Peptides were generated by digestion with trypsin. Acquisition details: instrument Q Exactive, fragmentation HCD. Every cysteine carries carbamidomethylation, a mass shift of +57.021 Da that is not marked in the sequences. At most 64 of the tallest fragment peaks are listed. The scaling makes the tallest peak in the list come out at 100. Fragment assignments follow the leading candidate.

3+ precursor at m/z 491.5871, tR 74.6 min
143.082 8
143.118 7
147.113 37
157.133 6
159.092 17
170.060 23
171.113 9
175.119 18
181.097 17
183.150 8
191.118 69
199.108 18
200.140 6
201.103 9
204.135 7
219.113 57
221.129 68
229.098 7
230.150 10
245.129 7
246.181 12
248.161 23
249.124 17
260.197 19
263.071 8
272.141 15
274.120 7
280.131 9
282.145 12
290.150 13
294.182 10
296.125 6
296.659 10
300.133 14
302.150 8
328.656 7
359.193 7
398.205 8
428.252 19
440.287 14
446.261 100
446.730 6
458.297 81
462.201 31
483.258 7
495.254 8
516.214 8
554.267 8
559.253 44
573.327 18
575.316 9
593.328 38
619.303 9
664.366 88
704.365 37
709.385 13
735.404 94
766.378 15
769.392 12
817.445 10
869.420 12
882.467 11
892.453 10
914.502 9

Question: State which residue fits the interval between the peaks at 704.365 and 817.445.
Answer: The gap equals 113.080 and corresponds to leucine or isoleucine (L/I), which has a residue mass of 113.084.

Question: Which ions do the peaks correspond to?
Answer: 147.113 (y1), 260.197 (y2), 458.297 (y4), 573.327 (y5), 704.365 (y6), 817.445 (y7), 914.502 (y8), 200.140 (b2), 462.201 (b4), 559.253 (b5), 280.131 (b5^2+), 328.656 (b6^2+), 769.392 (b7), 440.287 (y4-H2O), 398.205 (b4-CH4SO), 495.254 (b5-CH4SO), 554.267 (int(PPLMD))

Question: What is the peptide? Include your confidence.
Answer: AKDM(+15.99)PPLMDPTLK
Probability correct: 0.99

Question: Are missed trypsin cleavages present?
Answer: 1 left uncut: after K2.

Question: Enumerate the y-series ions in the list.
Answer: y1, y2, y4, y5, y6, y7 and y8.